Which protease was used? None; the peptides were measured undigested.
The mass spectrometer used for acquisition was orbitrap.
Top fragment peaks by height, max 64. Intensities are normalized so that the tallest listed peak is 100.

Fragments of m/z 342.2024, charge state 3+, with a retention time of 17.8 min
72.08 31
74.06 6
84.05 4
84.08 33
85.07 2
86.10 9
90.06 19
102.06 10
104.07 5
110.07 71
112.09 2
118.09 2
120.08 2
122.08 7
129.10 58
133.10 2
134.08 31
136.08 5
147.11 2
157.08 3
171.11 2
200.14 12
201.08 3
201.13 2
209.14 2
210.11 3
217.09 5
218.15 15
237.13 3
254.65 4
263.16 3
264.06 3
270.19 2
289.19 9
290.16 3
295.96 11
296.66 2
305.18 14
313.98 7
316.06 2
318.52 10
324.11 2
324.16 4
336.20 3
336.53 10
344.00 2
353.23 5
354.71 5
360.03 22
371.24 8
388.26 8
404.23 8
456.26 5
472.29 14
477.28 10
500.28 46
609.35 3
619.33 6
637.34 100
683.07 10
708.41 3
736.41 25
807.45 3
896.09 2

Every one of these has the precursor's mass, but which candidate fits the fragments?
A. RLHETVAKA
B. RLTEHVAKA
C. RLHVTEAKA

Chosen: B (RLTEHVAKA). Series b and y, matched ions: 9 for A, 12 for B and 7 for C.

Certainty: confident, 99%
Peak annotations: imm V (72.08), imm T (74.06), imm E-18 (84.05), imm K-17 (84.08), imm L/I (86.10), y1 (90.06), imm E (102.06), imm H (110.07), imm R-17 (112.09), int(VA) (171.11), y2-18 (200.14), y2-17 (201.13), int(HV-28) (209.14), y2 (218.15), int(HV) (237.13), y5-17^2 (254.65), y5^2 (263.16), b2 (270.19), y3 (289.19), parent-18^3 (336.20), parent-17^3 (336.53), b3-18 (353.23), b3 (371.24), y4 (388.26), b7^2 (404.23), a4 (472.29), b4 (500.28), a5 (609.35), b5-18 (619.33), b5 (637.34), b6 (736.41), b7 (807.45)